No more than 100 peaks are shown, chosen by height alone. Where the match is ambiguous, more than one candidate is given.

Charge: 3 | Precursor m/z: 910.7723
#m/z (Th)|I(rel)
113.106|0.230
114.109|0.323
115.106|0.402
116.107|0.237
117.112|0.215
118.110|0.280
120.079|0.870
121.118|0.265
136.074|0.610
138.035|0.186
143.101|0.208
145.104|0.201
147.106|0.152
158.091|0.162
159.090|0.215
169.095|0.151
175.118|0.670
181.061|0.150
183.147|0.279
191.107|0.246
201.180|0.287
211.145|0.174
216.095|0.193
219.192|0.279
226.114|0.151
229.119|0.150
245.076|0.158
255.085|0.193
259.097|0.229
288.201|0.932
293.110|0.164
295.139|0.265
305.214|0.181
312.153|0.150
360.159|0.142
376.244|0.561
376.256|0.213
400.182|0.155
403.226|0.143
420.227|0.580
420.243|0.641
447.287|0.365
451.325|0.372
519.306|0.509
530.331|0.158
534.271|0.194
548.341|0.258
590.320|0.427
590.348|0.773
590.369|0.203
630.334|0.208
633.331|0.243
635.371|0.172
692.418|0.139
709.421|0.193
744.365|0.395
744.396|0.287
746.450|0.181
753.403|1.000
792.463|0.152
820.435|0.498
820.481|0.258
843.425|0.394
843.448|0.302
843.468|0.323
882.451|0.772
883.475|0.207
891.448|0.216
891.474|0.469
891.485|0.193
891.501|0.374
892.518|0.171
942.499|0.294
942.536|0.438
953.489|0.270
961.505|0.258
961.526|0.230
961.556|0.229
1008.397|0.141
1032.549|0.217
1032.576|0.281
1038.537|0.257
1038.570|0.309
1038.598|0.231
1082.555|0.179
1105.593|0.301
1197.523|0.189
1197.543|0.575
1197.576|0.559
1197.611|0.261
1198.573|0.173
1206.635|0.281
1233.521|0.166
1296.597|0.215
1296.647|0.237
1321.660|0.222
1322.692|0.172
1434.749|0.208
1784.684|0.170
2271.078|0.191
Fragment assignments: 175.118 = y1, 630.334 = y5, 744.365 = y6, 843.448 = y7, 942.499 = y8, 1105.593 = y9, 1206.635 = y10, 1321.660 = y11, 1434.749 = y12, 420.243 = b1, 519.306 = b2, 590.348 = b3, 753.403 = b4, 882.451 = b5, 953.489 = b6, 1197.543 = b8, 1296.647 = b9, 158.091 = y1-NH3, 136.074 = imm. Y, 305.214 = cleaved tag, 113.106 = reporter, 114.109 = reporter, 115.106 = reporter, 116.107 = reporter, 117.112 = reporter, 118.110 = reporter, 121.118 = reporter
Ranked matches:
#1 [iTRAQ8plex]-DVAYEAEDVIDTYVVNVNNQR | 0.99
PTMs: an iTRAQ 8-plex tag on the N-terminus
Error: -18.3 ppm
Matched intensity: 36%
Bond coverage: 16 of 20
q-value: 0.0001
Taxon: Arachis hypogaea
Observed mass: 2729.295 Da
Order taken from the database: E7-D8, V17-Q20

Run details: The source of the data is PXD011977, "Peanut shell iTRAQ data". In terms of species, the sample is from Arachis hypogaea. Proteins were cut into peptides with trypsin. Source instrument: TripleTOF 5600.